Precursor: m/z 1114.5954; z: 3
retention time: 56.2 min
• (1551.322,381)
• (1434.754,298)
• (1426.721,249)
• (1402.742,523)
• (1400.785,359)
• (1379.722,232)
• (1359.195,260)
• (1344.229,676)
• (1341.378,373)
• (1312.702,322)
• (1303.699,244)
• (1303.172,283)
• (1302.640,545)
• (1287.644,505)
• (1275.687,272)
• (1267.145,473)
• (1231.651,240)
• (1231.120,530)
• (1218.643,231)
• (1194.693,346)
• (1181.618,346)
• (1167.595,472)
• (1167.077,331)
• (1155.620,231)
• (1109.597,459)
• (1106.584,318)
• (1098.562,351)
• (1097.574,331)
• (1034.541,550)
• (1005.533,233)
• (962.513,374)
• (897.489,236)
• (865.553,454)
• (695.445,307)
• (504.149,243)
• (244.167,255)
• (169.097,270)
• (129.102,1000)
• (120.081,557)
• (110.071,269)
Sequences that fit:
  KLPSISLATVYNCLEALVNHGLVNQVNFER, 60%
Peak assignments:
Imm-H	110.07
Imm-F	120.08
b(24)++	1275.69
y(11)	1312.70
y(12)	1426.72

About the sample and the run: The sample was taken from Akkermansia muciniphila ATCC BAA-835. Sample details: strain: MucT (ATCC BAA-835); material: cells; medium: basal medium; treatment: vehicle control; time: 21 h. Proteins were subjected to digestion with trypsin. Spectra were recorded on Orbitrap Exploris 480 using HCD fragmentation.